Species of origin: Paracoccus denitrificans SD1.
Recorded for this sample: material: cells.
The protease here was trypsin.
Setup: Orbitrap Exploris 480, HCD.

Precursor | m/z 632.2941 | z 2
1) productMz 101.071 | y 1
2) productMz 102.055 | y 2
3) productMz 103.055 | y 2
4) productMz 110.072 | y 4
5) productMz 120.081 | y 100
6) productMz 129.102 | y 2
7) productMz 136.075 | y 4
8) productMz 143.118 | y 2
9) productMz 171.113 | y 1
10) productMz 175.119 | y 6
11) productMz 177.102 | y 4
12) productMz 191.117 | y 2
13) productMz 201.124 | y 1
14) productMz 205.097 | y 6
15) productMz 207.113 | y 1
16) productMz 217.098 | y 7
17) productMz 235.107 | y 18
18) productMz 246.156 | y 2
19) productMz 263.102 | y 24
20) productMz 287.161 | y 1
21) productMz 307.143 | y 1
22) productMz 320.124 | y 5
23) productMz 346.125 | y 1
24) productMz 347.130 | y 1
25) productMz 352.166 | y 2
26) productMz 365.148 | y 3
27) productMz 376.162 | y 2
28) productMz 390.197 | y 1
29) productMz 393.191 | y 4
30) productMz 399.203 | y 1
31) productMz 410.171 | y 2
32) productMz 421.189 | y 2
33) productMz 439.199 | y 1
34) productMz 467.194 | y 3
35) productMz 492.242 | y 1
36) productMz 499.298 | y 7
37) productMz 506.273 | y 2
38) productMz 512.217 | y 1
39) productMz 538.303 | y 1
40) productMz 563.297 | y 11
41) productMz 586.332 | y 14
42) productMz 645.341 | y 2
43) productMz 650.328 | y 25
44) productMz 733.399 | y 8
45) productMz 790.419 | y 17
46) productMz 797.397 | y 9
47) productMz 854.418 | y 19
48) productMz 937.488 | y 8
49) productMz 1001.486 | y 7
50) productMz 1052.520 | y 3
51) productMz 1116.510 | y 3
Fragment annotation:
y1 +R	175.119
y2 +A	246.156
y3 +M(ox)	393.191
y4 +I	506.273
y5 +G	563.297
y6 +S	650.328
y7 +F	797.397
y7 2+	399.203
y8 +G	854.418
y9 +F	1001.486
y10 +D	1116.510
b2 +FD	263.102
b3 +F	410.171
b4 +G	467.194
y3-NH3	376.162
y5-CH4SO	499.298
y6-CH4SO	586.332
y7-CH4SO	733.399
y7-H2O 2+	390.197
y8-CH4SO	790.419
y9-CH4SO	937.488
y9-H2O 2+	492.242
y10-CH4SO	1052.520
a2	235.107
a4	439.199
int. GI-CO	143.118
int. GI	171.113
int. FG-CO	177.102
int. FG	205.097
int. DFG	320.124
int. FGF	352.166
immonium F	120.081
Best hit: FDFGFSGIM(ox)AR 0.99
Formula: C58H82N14O16S; Calculated mass: 1262.5754 Da; Mass error: -1.4 ppm; Intensity explained: 89%; Bonds covered: 10 of 10; Protein match: MSP domain-containing protein (Pden_0028, A1AY01); Protein's organism: Paracoccus denitrificans; Measured neutral mass: 1262.574 Da; Order taken from the database: none